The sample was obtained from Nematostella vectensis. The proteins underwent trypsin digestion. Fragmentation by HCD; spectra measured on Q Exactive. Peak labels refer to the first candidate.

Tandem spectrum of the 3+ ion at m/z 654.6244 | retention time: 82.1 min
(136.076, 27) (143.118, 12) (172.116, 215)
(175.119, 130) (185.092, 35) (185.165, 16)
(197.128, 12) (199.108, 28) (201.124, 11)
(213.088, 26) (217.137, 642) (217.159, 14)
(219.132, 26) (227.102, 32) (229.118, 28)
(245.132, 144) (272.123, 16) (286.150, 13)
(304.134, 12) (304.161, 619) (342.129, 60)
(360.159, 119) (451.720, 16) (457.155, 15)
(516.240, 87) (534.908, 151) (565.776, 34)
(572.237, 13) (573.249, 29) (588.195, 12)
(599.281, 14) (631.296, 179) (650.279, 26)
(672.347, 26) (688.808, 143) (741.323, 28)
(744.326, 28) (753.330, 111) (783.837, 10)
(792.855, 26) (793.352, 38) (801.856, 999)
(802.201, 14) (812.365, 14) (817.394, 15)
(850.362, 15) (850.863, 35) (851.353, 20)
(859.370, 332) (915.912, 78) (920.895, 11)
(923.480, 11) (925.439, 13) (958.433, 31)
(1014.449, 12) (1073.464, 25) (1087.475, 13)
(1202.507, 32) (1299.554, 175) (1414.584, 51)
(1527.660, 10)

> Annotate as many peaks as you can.
175.12  y1
304.16  y2
516.24  y4
672.35  y5
451.72  y7 2+
565.78  y9 2+
631.30  y10 2+
688.81  y11 2+
753.33  y12 2+
801.86  y13 2+
534.91  y13 3+
859.37  y14 2+
573.25  y14 3+
915.91  y15 2+
245.13  b2
360.16  b3
286.15  y2-H2O
1014.45  y8-NH3
744.33  y12-H2O 2+
792.86  y13-H2O 2+
850.36  y14-H2O 2+
850.86  y14-NH3 2+
217.14  a2
185.09  internal DP-CO
199.11  internal PE-CO
201.12  internal LD-CO
213.09  internal DP
227.10  internal PE
229.12  internal LD
342.13  internal DPE
457.16  internal DPED
572.24  internal PEDMV
793.35  y13-H2O 2+ 13C

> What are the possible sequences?
MLDPEDMVETERPDER (confident)